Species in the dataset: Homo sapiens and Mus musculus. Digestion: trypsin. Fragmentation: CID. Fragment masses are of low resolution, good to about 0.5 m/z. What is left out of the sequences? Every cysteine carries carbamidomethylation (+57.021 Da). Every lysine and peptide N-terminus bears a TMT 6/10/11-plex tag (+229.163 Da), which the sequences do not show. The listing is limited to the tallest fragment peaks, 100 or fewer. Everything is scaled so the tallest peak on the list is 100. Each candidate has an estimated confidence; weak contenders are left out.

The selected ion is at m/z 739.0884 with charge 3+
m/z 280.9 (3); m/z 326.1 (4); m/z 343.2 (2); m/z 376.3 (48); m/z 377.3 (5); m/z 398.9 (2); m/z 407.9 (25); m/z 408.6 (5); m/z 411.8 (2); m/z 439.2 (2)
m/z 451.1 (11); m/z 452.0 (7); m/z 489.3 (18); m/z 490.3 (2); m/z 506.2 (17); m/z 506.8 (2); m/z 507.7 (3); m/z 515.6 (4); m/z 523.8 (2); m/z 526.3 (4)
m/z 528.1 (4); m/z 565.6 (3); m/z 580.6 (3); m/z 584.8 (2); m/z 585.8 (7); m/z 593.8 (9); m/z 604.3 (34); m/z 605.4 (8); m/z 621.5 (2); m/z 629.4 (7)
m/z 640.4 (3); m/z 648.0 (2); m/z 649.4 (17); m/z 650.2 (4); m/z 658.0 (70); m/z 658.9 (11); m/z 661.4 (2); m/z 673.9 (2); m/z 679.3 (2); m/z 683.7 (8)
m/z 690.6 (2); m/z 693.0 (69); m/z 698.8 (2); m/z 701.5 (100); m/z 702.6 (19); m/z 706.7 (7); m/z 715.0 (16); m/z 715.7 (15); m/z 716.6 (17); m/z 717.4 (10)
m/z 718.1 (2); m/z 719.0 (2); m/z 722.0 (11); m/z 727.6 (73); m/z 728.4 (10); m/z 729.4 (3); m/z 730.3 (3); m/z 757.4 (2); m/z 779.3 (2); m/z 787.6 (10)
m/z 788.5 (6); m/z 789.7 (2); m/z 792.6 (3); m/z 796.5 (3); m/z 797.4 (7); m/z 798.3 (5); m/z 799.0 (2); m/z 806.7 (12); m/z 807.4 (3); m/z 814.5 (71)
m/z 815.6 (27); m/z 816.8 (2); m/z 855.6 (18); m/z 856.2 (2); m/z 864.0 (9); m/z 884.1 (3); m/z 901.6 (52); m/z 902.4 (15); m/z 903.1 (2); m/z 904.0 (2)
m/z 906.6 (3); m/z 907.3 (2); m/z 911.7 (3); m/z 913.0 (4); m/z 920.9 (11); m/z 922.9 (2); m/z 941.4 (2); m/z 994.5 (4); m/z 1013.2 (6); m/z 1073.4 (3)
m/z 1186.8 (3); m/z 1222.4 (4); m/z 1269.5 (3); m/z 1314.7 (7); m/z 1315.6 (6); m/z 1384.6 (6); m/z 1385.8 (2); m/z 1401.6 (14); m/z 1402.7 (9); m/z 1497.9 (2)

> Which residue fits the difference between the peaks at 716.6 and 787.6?
It works out to 71.0, which fits alanine (A) (residue mass 71.0).

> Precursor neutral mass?
Subtract 1.00728 from the m/z and multiply the result by 3: 2214.243 Da.

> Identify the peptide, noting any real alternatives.
LYPIANGNNQSPIDIK
Confidence: firm, 99%

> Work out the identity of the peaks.
mz,ion
376.3,y1
489.3,y2
604.3,y3
814.5,y5
407.9,y5++
629.4,y9++
715.0,y11++
855.6,y14++
343.2,b1
716.6,b4
787.6,b5
593.8,b9++
701.5,b11++
864.0,b14++
920.9,b15++
796.5,y5-H2O
658.0,y10++ or b10++
806.7,b13++ or y13++
901.6,y6 or b6
377.3,y1 13C
490.3,y2 13C
605.4,y3 13C
788.5,b5 13C
815.6,y5 13C

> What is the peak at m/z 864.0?
The signal at m/z 864.0 corresponds to b14++, namely the first 14 residues (LYPIANGNNQSPID), charge 2+.

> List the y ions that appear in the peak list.
y1, y2, y3, y5, y9, y11 and y14.